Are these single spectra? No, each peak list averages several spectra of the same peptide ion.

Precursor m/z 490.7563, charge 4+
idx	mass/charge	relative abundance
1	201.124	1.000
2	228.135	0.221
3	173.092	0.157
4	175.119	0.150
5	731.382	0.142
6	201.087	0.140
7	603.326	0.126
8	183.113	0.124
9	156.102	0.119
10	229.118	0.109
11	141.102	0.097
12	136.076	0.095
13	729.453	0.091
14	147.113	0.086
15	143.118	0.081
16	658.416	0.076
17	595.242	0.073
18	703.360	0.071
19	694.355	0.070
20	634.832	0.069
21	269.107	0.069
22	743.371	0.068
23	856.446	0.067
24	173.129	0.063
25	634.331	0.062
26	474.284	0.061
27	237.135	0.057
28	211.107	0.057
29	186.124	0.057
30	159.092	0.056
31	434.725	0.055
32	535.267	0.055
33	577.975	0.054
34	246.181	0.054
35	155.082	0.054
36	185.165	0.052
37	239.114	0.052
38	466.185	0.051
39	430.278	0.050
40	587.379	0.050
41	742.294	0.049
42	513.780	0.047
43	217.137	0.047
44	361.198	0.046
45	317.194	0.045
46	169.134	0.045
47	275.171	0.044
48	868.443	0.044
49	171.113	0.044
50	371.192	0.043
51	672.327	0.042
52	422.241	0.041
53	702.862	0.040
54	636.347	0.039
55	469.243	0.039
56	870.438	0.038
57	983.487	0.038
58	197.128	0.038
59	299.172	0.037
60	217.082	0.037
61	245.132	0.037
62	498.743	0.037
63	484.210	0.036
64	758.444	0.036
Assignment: DILN[Deamidated]VHTAINHQEIWR
Confidence: 0.55
Next best: DILNVHTAIN[Deamidated]HQEIWR, probability 0.45
Organism: Escherichia coli
Peaks accounted for (first sequence): int TA-H2O 155.082, imm(W) 159.092, int TA 173.092, y1+ 175.119, a2+ 201.124, b2-H2O+ 211.107, int IN 228.135, b2+ 229.118, int VH 237.135, int HT 239.114, int AIN 299.172, y2+ 361.198, int QEI 371.192, y6++ 434.725, y3+ 474.284, y14+++ 577.975, y4+ 603.326, y10++ 634.331, y10++ isotope 634.832, y11++ 702.862, y5+ 731.382, y6+ 868.443

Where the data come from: This sample is of Escherichia coli origin. Acquired with HCD fragmentation.